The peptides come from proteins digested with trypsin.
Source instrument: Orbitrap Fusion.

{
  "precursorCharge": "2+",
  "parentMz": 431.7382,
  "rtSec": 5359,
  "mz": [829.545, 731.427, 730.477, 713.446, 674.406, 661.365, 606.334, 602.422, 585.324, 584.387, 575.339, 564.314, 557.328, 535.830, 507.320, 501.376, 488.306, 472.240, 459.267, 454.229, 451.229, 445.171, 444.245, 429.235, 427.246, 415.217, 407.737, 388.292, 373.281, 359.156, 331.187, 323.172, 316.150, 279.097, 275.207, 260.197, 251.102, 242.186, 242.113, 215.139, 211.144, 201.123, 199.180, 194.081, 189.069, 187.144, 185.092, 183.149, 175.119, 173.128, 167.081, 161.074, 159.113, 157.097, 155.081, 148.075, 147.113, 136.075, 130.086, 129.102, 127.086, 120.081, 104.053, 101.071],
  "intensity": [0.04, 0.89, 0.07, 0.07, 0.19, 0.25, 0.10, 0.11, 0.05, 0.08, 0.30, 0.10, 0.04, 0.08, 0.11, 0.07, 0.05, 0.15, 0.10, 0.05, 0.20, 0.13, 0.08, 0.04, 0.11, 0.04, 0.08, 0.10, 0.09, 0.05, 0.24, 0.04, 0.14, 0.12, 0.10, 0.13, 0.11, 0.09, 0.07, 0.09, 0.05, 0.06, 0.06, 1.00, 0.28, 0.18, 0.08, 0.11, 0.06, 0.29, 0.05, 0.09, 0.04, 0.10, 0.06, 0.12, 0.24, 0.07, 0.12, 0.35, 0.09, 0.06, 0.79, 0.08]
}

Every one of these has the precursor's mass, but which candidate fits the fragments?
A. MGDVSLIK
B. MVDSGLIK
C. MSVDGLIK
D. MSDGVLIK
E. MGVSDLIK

Answer: E

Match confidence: secure
Fragment annotation: 104.053 (imm(M)), 129.102 (y1-H2O), 130.086 (y1-NH3), 147.113 (y1), 161.074 (a2), 189.069 (b2), 242.186 (y2-H2O), 260.197 (y2), 316.150 (int(SDL)), 359.156 (int(GVSD)), 373.281 (y3), 415.217 (int(VSDL)), 429.235 (int(SDLI)), 488.306 (y4), 557.328 (y5-H2O), 575.339 (y5), 674.406 (y6), 731.427 (y7)